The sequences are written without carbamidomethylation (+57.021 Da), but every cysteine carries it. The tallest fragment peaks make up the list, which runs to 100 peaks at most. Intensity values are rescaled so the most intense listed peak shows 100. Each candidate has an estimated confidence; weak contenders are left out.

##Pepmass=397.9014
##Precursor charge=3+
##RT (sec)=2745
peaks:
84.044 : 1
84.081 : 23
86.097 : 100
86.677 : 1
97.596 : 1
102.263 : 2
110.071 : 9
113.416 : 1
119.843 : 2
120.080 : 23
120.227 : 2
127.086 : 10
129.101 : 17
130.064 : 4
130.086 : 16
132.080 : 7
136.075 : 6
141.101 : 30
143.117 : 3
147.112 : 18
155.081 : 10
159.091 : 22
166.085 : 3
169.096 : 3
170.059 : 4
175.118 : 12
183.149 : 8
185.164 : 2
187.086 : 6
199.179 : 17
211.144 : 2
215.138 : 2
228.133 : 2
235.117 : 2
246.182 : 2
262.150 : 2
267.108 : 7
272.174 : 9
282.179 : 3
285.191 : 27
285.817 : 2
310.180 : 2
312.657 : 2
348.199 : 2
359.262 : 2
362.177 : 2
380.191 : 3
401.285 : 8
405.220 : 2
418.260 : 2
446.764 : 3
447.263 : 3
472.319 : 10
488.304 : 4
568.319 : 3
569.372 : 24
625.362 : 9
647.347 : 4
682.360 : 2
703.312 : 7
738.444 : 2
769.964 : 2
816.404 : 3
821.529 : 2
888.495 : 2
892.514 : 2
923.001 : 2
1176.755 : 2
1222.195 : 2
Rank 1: LWGPIHELVK, 98%
Precursor mass error: +1.0 ppm | Matched intensity: 47% | From protein: ATP synthase mitochondrial F1 complex assembly factor 2 (PTTT1_LOCUS33361, A0A8J9SCX5) | Protein's organism: Phaeodactylum tricornutum | Stretches of unproven order: L1-W2, G3-P4
Fragment assignments:
immonium E-H2O	84.044
immonium K-NH3	84.081
immonium L/I	86.097
immonium H	110.071
y1-H2O	129.101
y1-NH3	130.086
y1	147.112
immonium W	159.091
y2	246.182
a2	272.174
internal-PIH	348.199
y3	359.262
internal-IHE-H2O	362.177
internal-IHE	380.191
internal-GPIH	405.220
y8++	446.764
y8++ isotope	447.263
y4	488.304
y5	625.362
y6	738.444
y8	892.514

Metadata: The sample under study is from Phaeodactylum tricornutum. The sample: material: cells. Proteolysis was carried out with trypsin. These spectra were measured on Q Exactive Plus.